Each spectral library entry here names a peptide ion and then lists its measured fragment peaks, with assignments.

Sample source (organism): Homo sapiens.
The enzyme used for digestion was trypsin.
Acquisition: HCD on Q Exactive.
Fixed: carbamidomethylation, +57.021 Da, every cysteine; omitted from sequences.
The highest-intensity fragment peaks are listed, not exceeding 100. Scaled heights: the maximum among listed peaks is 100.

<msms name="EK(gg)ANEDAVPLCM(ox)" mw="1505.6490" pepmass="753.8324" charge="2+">
<masses>190.054 536.222 326.084 718.871 241.082 623.353 259.093 371.176 166.054 258.145 308.074 129.103 388.135 1169.577 162.059 370.125 319.097 219.741 102.056 110.072 262.086 147.113 155.082 472.224 255.098 309.058 389.240 136.076 971.444 120.081 645.820 235.120 183.150 231.098 354.178 133.044 1436.737 201.087 439.170 211.145 175.119 213.087 485.310 762.388 148.043 276.156 130.087 709.867 814.389 352.115 372.188 952.523 271.140 343.180 441.164 268.166 585.291 253.094 245.060 242.114 157.061 872.377 342.130 297.156 123.081 572.346 270.109 190.064 274.122 141.103 195.077 477.245 190.044 425.216 315.167 1075.583 506.258 251.151 243.146 240.135 953.426 377.147 240.172 252.098 641.833 166.062 550.265 192.050 275.172 1112.554 129.066 412.726 816.383 315.131 443.228 880.385 806.409 529.225 786.960 535.254</masses>
<heights>100 80 76 31 26 26 24 20 18 14 14 14 13 13 13 12 12 12 12 11 11 11 10 10 10 9 9 9 8 8 8 8 8 8 7 7 7 7 7 7 7 7 6 6 6 6 6 6 6 6 5 5 5 5 5 5 5 4 4 4 4 4 4 4 4 4 4 4 4 4 4 4 3 3 3 3 3 3 3 3 3 3 3 3 3 3 3 3 3 3 3 3 3 3 3 3 2 2 2 2</heights>
<annotation>"" "y4" "y2" "" "" "" "" "PLC internal" "y1" "" "y2-H2O" "" "" "" "" "" "" "" "a1" "" "y2-CH4SO" "" "" "y4-CH4SO" "" "" "" "" "b8" "" "" "" "" "" "b2-H2O" "imm(C(cam))" "" "" "y3" "" "" "" "" "" "y1-H2O" "" "" "" "" "" "b2" "" "" "" "" "AVP internal" "" "" "" "" "" "b7" "" "" "" "" "" "" "" "" "" "" "" "b3-H2O" "" "" "" "" "" "" "b8-H2O" "" "" "" "" "" "" "" "" "" "" "" "" "ANE internal" "b3" "" "" "" "" ""</annotation>
</msms>
Probability: 0.99

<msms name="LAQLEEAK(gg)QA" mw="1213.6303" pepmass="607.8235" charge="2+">
<masses>110.072 101.072 304.162 313.187 200.103 157.134 120.081 185.129 201.087 129.103 175.119 199.181 830.319 225.099 141.103 218.114 460.253 425.215 829.318 371.206 136.076 554.254 314.183 223.108 443.225 442.242 553.271 617.273 977.390 218.346 453.209 214.155 243.134 204.135 543.326 579.220 685.354 197.129 743.285 225.124 742.284 242.151 354.176 259.093 102.056 130.087 531.291 571.281 243.147 536.241 271.141 147.113 309.156 976.384 449.736 514.264 251.103 483.209 227.176 789.375 315.166 403.231 183.077 215.139 426.272 241.082 330.130 642.319 813.409 372.178 482.230 290.161 572.268 115.051 158.093 187.144 902.459 187.108 589.298 572.307 338.182 173.129 230.150 218.333 133.044 419.189 186.124 498.244 276.065 239.095 230.113 302.403 601.255 260.172 202.155 198.124 682.316 625.296 398.277 129.066</masses>
<heights>100 87 71 69 61 54 53 50 39 38 36 35 30 30 28 28 26 26 25 24 22 21 21 20 18 18 18 16 16 15 15 14 13 13 13 12 11 11 11 11 10 9 9 9 9 9 9 9 9 8 8 8 8 8 8 8 8 8 7 7 7 7 7 7 7 7 7 6 6 6 6 6 6 6 6 6 6 6 6 6 6 6 6 6 6 6 6 6 6 5 5 5 5 5 5 5 5 5 5 5</heights>
<annotation>"" "imm(Q)" "" "b3" "y2-H2O" "a2" "" "b2" "y2-NH3" "" "" "" "" "" "" "y2" "y3" "" "" "" "" "" "" "" "y3-NH3" "y3-H2O" "" "" "" "" "" "" "" "" "" "" "" "" "" "" "" "" "" "" "imm(E)" "" "y4" "EAK(gg)Q internal" "" "" "" "" "" "" "" "y4-NH3" "" "" "" "y6" "" "" "" "" "b4" "" "EEA internal" "y5-H2O" "" "LEE internal" "" "" "EEAK(gg) internal" "" "" "" "y7" "" "" "" "" "" "" "" "" "" "" "" "" "" "" "" "" "" "" "" "" "" "a4" ""</annotation>
</msms>
Probability: 0.99